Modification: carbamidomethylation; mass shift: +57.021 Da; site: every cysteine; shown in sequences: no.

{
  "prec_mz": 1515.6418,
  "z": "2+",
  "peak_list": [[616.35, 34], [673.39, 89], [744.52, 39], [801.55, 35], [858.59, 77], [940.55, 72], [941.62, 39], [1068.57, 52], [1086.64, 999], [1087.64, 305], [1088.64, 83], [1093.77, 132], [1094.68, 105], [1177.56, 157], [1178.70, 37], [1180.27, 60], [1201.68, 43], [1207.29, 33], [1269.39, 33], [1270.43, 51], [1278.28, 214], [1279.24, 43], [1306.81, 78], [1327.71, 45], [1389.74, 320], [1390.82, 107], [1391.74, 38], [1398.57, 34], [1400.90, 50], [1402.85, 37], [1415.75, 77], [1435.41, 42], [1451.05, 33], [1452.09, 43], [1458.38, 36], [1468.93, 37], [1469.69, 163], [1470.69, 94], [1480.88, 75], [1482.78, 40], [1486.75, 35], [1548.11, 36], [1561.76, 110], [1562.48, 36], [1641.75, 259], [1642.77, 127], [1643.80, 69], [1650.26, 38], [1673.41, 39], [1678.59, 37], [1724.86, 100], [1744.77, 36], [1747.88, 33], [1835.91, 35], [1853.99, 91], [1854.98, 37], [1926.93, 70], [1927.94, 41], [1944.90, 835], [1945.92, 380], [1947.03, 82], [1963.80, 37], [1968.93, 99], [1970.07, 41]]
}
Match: TVCDAAGCVKDEYGDSTDPMGGAGPISGDK [high]
Modifications: only the fixed ones; Formula: C122H192N34O50S3; Precursor mass error: +0.1 ppm; Cleavages seen: 15 of 29; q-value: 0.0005; Protein's organism: Chlamydomonas reinhardtii; Neutral mass: 3029.269 Da; Residues whose order the peaks leave open: T1-V2, C3-D4, G7-K10, G14-D15, S16-T17, P19-M20, P25-K30
Assigned peaks:
616.35,y6
673.39,y7
744.52,y8
801.55,y9
858.59,y10
1086.64,y12
1201.68,y13
1389.74,y15
1561.76,y17
1724.86,y18
1853.99,y19
1968.93,y20
1207.29,y24²⁺
1278.28,y26²⁺
1415.75,y28²⁺
1177.56,b11
1469.69,b13
1641.75,b15
1944.90,b18
1068.57,y12-H2O
1486.75,y16-H2O
1835.91,y19-H2O
1926.93,b18-H2O
1087.64,y12+i
1390.82,y15+i
1470.69,b13+i
1642.77,b15+i
1854.98,y19+i
1945.92,b18+i
1970.07,y20+i

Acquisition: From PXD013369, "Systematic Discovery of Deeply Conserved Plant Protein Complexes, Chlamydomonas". Organism(s): Chlamydomonas reinhardtii. Experimental condition: run type: fraction series; strain: UTEX 2337 (cell wall-less); material: whole cells; extract: nuclear extract (CelLytic PN kit); method: size exclusion fractionation (BioSep-SEC-s4000), Orbitrap Fusion; fraction: 27. For digestion, trypsin was used. Low-resolution MS/MS; allow 0.5 m/z on fragment masses.